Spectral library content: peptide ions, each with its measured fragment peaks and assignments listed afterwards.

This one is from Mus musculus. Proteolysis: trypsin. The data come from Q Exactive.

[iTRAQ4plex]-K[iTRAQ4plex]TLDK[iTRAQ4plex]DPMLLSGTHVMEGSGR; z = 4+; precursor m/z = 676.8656
peak(110.071, 77) [immonium H]
peak(136.076, 18)
peak(145.108, 65) [intact tag]
peak(163.118, 18)
peak(175.119, 27) [y1]
peak(229.101, 13)
peak(230.198, 14)
peak(258.193, 25)
peak(291.215, 85)
peak(345.225, 24)
peak(376.193, 24) [y4]
peak(398.167, 14)
peak(405.259, 19)
peak(416.298, 13)
peak(422.256, 54)
peak(426.283, 14)
peak(444.294, 17)
peak(505.235, 15) [y5]
peak(518.342, 13)
peak(541.347, 15)
peak(559.323, 45)
peak(567.349, 100) [b6++]
peak(569.324, 46)
peak(636.277, 65) [y6]
peak(644.385, 13)
peak(646.355, 13)
peak(681.395, 30) [b8++]
peak(706.383, 23)
peak(735.345, 40) [y7]
peak(737.936, 25) [b9++]
peak(746.465, 23) [b4]
peak(793.415, 70)
peak(819.448, 14)
peak(908.441, 50)
peak(989.590, 13)
peak(1094.541, 23)
peak(1117.504, 15) [y11]
peak(1133.692, 14) [b6]
peak(1207.637, 49)
peak(1209.626, 15)
Confidence: 99%

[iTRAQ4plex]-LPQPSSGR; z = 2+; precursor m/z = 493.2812
peak(110.071, 22)
peak(136.076, 3)
peak(145.108, 46) [intact tag]
peak(158.093, 7) [y1-NH3]
peak(163.119, 18)
peak(175.119, 17) [y1]
peak(198.124, 5) [PQ-CO internal]
peak(226.119, 16) [PQ internal]
peak(228.183, 3)
peak(230.198, 10) [a1]
peak(246.156, 6)
peak(258.193, 9) [b1]
peak(291.215, 21)
peak(302.146, 4) [y3-NH3]
peak(312.210, 11)
peak(326.207, 6)
peak(346.172, 5)
peak(362.252, 6)
peak(375.199, 3)
peak(429.265, 9)
peak(429.767, 9)
peak(433.290, 9)
peak(443.225, 9)
peak(443.263, 3)
peak(443.765, 3)
peak(483.305, 3) [b3]
peak(485.247, 3) [y5-H2O]
peak(486.231, 18) [y5-NH3]
peak(503.258, 41) [y5]
peak(507.785, 3)
peak(548.317, 4)
peak(554.238, 5)
peak(566.317, 4)
peak(614.290, 5) [y6-NH3]
peak(631.314, 4) [y6]
peak(710.359, 5) [y7-H2O]
peak(711.379, 4)
peak(728.369, 100) [y7]
peak(841.453, 27)
peak(842.425, 10)
Confidence: 95%

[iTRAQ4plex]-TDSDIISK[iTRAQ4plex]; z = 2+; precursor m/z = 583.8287
peak(136.076, 11)
peak(145.108, 43) [intact tag]
peak(158.092, 12)
peak(175.119, 45)
peak(204.145, 13)
peak(218.162, 11) [a1]
peak(232.141, 93)
peak(246.157, 11) [b1]
peak(286.151, 12)
peak(291.215, 51) [y1]
peak(297.119, 12)
peak(303.177, 100)
peak(317.231, 26)
peak(327.215, 10)
peak(345.225, 86)
peak(359.205, 11)
peak(361.184, 11) [b2]
peak(378.247, 45) [y2]
peak(404.299, 20)
peak(430.259, 27)
peak(473.248, 9)
peak(480.294, 29)
peak(485.247, 12)
peak(491.331, 24) [y3]
peak(508.289, 34)
peak(563.243, 53) [b4]
peak(574.294, 9)
peak(602.290, 17)
peak(604.416, 20) [y4]
peak(661.308, 13)
peak(676.327, 22) [b5]
peak(741.389, 12)
peak(806.475, 13) [y6]
peak(808.358, 21)
peak(864.387, 19)
peak(921.505, 9) [y7]
peak(923.385, 19)
peak(1022.458, 21)
peak(1022.551, 27)
peak(1023.443, 10)
Confidence: 99%

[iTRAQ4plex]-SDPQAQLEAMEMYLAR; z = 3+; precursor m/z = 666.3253
peak(101.071, 11) [immonium Q]
peak(102.055, 14) [immonium E]
peak(104.053, 12) [immonium M]
peak(120.081, 45)
peak(136.076, 43) [immonium Y]
peak(175.119, 54) [y1]
peak(200.103, 20) [QA internal]
peak(226.118, 14) [PQ internal]
peak(243.133, 19) [LE internal]
peak(246.156, 23) [y2]
peak(261.090, 22) [ME internal]
peak(286.643, 29)
peak(291.214, 26)
peak(322.162, 32)
peak(332.128, 10) [EAM internal]
peak(347.168, 61) [b2]
peak(359.240, 18) [y3]
peak(372.156, 29)
peak(386.192, 11)
peak(425.212, 11) [PQAQ internal]
peak(442.732, 19)
peak(461.248, 24)
peak(522.304, 27) [y4]
peak(572.280, 100) [b4]
peak(643.318, 55) [b5]
peak(653.344, 47) [y5]
peak(660.343, 10)
peak(728.438, 11)
peak(771.376, 84) [b6]
peak(772.370, 18)
peak(782.386, 53) [y6]
peak(857.482, 10)
peak(884.461, 16) [b7]
peak(913.426, 50) [y7]
peak(954.536, 21)
peak(984.464, 81) [y8]
peak(1013.505, 13) [b8]
peak(1084.537, 11) [b9]
peak(1113.504, 49) [y9]
peak(1226.591, 22) [y10]
Confidence: 99%

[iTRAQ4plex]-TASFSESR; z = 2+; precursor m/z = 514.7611
peak(110.071, 11)
peak(112.087, 5) [immonium R-NH3]
peak(120.081, 6) [immonium F]
peak(136.076, 8)
peak(144.106, 6)
peak(145.109, 23) [intact tag]
peak(158.092, 14) [y1-NH3]
peak(163.119, 16)
peak(175.119, 34) [y1]
peak(207.138, 6)
peak(217.082, 6) [SE internal]
peak(218.162, 22) [a1]
peak(235.108, 5) [SF internal]
peak(245.124, 16) [y2-NH3]
peak(246.157, 15) [b1]
peak(262.151, 58) [y2]
peak(291.214, 14)
peak(317.158, 18)
peak(317.192, 5) [b2]
peak(378.247, 6)
peak(386.215, 11) [b3-H2O]
peak(404.228, 10) [b3]
peak(416.226, 14)
peak(442.315, 5)
peak(461.199, 6) [y4-NH3]
peak(478.226, 7) [y4]
peak(523.300, 6) [a4]
peak(533.285, 8) [b4-H2O]
peak(551.295, 5) [b4]
peak(615.322, 6)
peak(620.316, 10) [b5-H2O]
peak(625.294, 9) [y5]
peak(638.328, 6) [b5]
peak(712.326, 15) [y6]
peak(765.352, 5) [y7-H2O]
peak(767.371, 5) [b6]
peak(783.364, 38) [y7]
peak(840.384, 11)
peak(866.400, 14)
peak(884.411, 100)
Confidence: 99%

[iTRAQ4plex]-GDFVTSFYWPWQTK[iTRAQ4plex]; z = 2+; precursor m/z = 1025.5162
peak(110.071, 18)
peak(120.081, 12) [immonium F]
peak(136.076, 11) [immonium Y]
peak(145.108, 22) [intact tag]
peak(159.092, 18) [immonium W]
peak(175.119, 9)
peak(202.129, 6) [b1]
peak(216.181, 5)
peak(244.177, 12)
peak(245.173, 10)
peak(256.144, 13) [WP-CO internal]
peak(284.139, 18) [WP internal]
peak(291.215, 27) [y1]
peak(317.157, 100) [b2]
peak(357.261, 6)
peak(392.262, 37) [y2]
peak(412.198, 10) [PWQ internal]
peak(436.231, 37) [a3]
peak(443.310, 7)
peak(460.289, 5)
peak(464.226, 85) [b3]
peak(471.304, 35)
peak(502.312, 11) [y3-H2O]
peak(503.294, 30) [y3-NH3]
peak(520.321, 18) [y3]
peak(535.300, 20) [a4]
peak(563.295, 39) [b4]
peak(584.390, 6)
peak(646.332, 17) [b5-H2O]
peak(664.343, 10) [b5]
peak(706.402, 13) [y4]
peak(715.353, 16)
peak(733.364, 19) [b6-H2O]
peak(751.373, 12) [b6]
peak(803.453, 60) [y5]
peak(880.433, 16) [b7-H2O]
peak(898.447, 6) [b7]
peak(989.529, 7) [y6]
peak(1088.584, 10)
peak(1401.715, 14)
Confidence: 99%